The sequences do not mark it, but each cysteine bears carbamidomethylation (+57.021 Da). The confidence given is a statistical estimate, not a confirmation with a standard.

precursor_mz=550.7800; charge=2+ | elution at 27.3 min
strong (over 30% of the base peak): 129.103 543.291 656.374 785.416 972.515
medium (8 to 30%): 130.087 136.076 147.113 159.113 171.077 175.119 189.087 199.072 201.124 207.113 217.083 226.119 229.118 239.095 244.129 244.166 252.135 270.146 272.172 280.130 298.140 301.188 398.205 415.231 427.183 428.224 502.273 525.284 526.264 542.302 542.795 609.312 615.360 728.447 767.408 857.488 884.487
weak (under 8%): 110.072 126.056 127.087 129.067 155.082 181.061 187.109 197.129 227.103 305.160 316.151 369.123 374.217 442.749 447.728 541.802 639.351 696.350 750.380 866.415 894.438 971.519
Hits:
1. ESVELQNGPK: 99%
Modified residues: none
Elemental formula: C46H77N13O18
Monoisotopic mass: 1099.5510 Da
Error: -5.0 ppm
Share of listed intensity explained: 59%
Cleavages seen: 9 of 9
Taxon: Homo sapiens
Residues whose order the peaks leave open: none
Assignments: 785.42 [y7], 656.37 [y6], 543.29 [y5], 129.10 [y1-H2O], 415.23 [y4], 884.49 [y8], 767.41 [y7-H2O], 298.14 [b3-H2O], 199.07 [b2-H2O], 229.12 [int(VE)], 526.26 [y5-NH3], 301.19 [y3], 427.18 [b4-H2O], 217.08 [b2], 147.11 [y1], 201.12 [int(VE-CO)], 244.17 [y2], 189.09 [a2], 398.21 [y4-NH3], 159.11 [int(SV-CO)], 130.09 [y1-NH3], 127.09 [int(GP-CO)], 155.08 [int(GP)], 639.35 [y6-NH3], 316.15 [b3], 971.52 [y9], 442.75 [y8^2+], 187.11 [int(SV)]

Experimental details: Sample origin: Homo sapiens. Cleaved with trypsin. The fragments were produced by HCD.